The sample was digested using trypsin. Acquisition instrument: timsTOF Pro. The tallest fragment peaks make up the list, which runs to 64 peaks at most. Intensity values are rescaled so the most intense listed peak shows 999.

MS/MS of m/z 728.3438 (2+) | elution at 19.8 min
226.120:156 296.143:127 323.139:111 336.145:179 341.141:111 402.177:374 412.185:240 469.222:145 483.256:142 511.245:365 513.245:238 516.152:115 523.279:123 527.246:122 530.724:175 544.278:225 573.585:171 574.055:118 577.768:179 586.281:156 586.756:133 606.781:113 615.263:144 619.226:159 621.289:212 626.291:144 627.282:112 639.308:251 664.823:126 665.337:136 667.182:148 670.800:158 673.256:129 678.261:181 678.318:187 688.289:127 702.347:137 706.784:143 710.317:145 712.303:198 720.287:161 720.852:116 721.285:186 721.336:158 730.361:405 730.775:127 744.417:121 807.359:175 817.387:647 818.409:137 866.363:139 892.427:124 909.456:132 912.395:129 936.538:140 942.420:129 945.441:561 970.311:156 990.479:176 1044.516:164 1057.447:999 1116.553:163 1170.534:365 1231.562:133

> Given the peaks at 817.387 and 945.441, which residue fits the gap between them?
Observed 128.054, residue mass 128.059, matched to glutamine (Q).

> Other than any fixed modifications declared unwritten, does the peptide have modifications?
Modifications to report: none.

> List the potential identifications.
  PGADAVQSWGSGPAR	0.99

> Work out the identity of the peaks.
817.387 is y8, 945.441 is y9, 730.361 is y7, 402.177 is int QSW, 511.245 is b6, 639.308 is b7, 412.185 is b5, 544.278 is y6, 621.289 is b7-H2O, 1044.516 is y10, 226.120 is b3, 483.256 is a6, 527.246 is y6-NH3, 606.781 is y12-H2O(2+), 323.139 is b4-H2O, 341.141 is b4

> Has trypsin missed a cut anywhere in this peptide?
None.

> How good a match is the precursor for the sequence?
Taking 728.3524 as the calculated m/z, the error equals -11.8 ppm.

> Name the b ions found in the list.
b3, b4, b5, b6 and b7.

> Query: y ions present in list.
y6, y7, y8, y9 and y10.